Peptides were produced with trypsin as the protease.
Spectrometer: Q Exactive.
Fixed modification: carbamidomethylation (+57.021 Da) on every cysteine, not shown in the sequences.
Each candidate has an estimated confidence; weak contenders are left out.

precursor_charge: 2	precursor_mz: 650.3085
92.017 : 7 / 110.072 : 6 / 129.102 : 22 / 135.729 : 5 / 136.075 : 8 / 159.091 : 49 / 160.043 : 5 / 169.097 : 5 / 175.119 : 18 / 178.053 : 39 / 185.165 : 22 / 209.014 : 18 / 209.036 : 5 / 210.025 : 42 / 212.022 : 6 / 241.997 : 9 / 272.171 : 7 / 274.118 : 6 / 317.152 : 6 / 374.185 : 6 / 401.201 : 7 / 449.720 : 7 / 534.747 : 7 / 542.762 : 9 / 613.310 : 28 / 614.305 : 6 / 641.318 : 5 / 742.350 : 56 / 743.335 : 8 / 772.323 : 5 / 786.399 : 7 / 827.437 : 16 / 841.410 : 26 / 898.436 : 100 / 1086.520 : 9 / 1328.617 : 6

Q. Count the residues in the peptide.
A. 12 residues.

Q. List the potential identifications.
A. AGSWGVETAHER, probability 99%

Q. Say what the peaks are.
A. 175.119 (y1+), 613.310 (y5+), 742.350 (y6+), 841.410 (y7+), 898.436 (y8+), 449.720 (y8++), 542.762 (y9++), 274.118 (internal SW), 401.201 (internal VETA), 110.072 (H immonium), 159.091 (W immonium)

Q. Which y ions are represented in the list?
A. y1, y5, y6, y7, y8 and y9.

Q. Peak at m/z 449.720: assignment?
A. The signal at m/z 449.720 corresponds to y8++, namely the last 8 residues (GVETAHER), charge 2+.